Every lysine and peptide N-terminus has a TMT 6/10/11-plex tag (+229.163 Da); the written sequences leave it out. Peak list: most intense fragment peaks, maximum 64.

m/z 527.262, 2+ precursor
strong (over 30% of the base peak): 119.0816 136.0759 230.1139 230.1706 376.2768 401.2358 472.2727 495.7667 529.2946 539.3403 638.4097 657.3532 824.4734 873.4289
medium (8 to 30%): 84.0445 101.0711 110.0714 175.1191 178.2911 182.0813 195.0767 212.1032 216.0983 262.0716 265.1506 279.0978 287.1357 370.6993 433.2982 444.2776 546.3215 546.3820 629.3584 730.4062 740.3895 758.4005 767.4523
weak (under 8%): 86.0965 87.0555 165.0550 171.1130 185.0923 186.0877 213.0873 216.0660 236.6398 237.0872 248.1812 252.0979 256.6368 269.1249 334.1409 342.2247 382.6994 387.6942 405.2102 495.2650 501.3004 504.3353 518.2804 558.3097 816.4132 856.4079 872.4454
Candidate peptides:
1. GNAGQTNY | 99%
Mods: only the fixed ones; Bond coverage: 6 of 7; Precursor neutral mass: 1052.509 Da
Peak assignments: 182.0813 is y1 | 401.2358 is b2 | 472.2727 is b3 | 529.2946 is b4 | 657.3532 is b5 | 758.4005 is b6 | 872.4454 is b7 | 279.0978 is y2-17 | 740.3895 is b6-18 | 444.2776 is a3 | 501.3004 is a4 | 629.3584 is a5 | 730.4062 is a6 | 269.1249 is GQT-18 internal | 287.1357 is GQT internal | 84.0445 is Imm-Q-17 | 87.0555 is Imm-N | 101.0711 is Imm-Q | 136.0759 is Imm-Y | 230.1706 is tag ion

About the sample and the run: Sample source (organism): Mus musculus. Liver lysed in SDS buffer with light IAA; reversible oxidations reduced with DTT and alkylated with heavy IAA; TCA precipitation, Lys-C/trypsin digestion, TMT labelling, high-pH reverse-phase fractionation, nano-LC-MS/MS on Orbitrap Fusion Lumos; MaxQuant. Experimental condition: strain: C57BL/6J background; material: liver; tmt channels: wild type and ob/ob mouse livers. Proteolysis: trypsin. Which instrument? Orbitrap Fusion Lumos. Peaks come from MaxQuant's processed lists, in which most multiply charged fragments are given as 1+.